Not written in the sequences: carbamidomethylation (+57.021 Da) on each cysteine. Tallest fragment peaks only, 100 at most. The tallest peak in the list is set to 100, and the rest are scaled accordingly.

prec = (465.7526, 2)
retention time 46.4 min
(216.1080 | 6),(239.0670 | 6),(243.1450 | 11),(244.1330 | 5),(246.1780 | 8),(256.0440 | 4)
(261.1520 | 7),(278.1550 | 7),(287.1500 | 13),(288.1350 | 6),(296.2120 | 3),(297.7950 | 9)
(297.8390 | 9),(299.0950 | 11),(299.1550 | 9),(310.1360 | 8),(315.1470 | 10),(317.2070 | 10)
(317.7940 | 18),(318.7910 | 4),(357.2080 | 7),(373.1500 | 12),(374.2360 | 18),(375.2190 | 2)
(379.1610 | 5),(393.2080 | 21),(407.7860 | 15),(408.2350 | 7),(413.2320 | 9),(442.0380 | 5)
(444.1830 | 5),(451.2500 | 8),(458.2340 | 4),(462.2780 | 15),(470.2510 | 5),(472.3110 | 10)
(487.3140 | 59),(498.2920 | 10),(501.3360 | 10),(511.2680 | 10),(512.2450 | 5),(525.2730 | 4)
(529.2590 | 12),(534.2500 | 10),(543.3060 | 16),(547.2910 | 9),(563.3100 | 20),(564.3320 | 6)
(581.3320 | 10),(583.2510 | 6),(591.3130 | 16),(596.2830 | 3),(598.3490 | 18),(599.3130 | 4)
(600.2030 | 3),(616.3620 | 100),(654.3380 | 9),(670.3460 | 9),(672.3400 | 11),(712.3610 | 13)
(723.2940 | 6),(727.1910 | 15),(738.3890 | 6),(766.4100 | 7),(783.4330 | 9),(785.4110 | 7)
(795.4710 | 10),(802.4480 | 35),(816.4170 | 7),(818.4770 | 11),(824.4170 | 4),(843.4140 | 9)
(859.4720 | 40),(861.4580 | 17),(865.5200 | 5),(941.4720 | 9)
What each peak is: 261.15: y2; 374.24: y3; 487.31: y4; 616.36: y5; 802.45: y6; 859.47: y7; 315.15: b3; 444.18: b4; 670.35: b6; 243.15: y2-H2O; 244.13: y2-NH3; 357.21: y3-NH3; 598.35: y5-H2O; 785.41: y6-NH3; 393.21: y6-NH3 2+; 287.15: a3; 373.15: int(GWE)
Ranked matches: {"AGWELLNK": "secure"}
Modifications: none
Elemental formula: C43H67N11O12
Neutral mass: 929.491 Da
Stretches of unproven order: N7-K8

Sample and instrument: Digestion of the proteins employed trypsin. Measured on timsTOF Pro.